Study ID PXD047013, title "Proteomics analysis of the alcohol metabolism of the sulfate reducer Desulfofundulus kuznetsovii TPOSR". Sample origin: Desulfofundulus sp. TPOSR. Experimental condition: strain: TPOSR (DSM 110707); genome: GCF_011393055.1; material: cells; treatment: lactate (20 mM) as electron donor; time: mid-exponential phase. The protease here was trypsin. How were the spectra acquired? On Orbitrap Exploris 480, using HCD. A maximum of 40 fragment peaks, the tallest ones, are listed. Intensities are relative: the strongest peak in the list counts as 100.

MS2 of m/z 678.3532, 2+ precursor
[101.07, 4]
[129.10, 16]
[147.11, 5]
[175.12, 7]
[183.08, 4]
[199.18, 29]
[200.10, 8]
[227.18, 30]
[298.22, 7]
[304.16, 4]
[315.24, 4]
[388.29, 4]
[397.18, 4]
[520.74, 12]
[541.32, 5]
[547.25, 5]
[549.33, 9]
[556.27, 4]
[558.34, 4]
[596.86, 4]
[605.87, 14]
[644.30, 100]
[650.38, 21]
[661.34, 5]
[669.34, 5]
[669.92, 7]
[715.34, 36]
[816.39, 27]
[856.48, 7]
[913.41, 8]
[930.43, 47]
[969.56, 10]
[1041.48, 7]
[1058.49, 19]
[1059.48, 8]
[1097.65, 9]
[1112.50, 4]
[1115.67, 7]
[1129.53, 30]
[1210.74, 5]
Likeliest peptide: LLAQNTAPGGEER, probability 0.99
Elemental formula: C56H94N18O21
Theoretical neutral mass: 1354.6841 Da
Explained intensity: 70%
Backbone bonds with an ion: 9 of 12
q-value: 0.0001
Fragment ions: 101.07 imm. Q | 175.12 y1 | 199.18 a2 | 200.10 int AQ | 227.18 b2 | 298.22 b3 | 304.16 y2 | 520.74 y10-H2O 2+ | 547.25 y5 | 644.30 y6 | 669.34 p-H2O 2+ | 715.34 y7 | 816.39 y8 | 913.41 y9-NH3 | 930.43 y9 | 1058.49 y10 | 1112.50 y11-NH3 | 1129.53 y11